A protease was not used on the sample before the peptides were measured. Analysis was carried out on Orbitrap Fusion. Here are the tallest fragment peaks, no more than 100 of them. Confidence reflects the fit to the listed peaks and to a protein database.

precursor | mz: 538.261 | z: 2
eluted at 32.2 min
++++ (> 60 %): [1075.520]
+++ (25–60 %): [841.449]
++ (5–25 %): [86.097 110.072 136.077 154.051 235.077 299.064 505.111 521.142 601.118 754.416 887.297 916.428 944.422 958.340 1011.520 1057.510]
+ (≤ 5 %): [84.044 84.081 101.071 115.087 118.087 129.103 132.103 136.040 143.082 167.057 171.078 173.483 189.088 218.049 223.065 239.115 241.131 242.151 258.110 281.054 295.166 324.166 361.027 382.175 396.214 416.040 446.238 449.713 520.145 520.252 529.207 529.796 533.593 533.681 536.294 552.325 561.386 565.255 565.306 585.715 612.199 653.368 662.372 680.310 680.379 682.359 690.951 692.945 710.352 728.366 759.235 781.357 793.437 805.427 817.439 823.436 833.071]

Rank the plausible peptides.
{"SM[Oxidation]STTRTYI": "99%"}

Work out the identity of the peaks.
132.103 [y(1)], 295.166 [y(2)], 396.214 [y(3)], 653.368 [y(5)], 754.416 [y(6)], 841.449 [y(7)], 235.077 [b(2)], 680.310 [b(6)], 781.357 [b(7)], 944.422 [b(8)], 823.436 [y(7)-H2O], 171.078 [b(2)-CH4SO], 258.110 [b(3)-CH4SO], 382.175 [b(7)-H2O^2], 916.428 [a(8)], 1075.520 [p], 446.238 [STTR internal], 86.097 [immonium L/I], 136.077 [immonium Y]

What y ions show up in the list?
y1, y2, y3, y5, y6 and y7.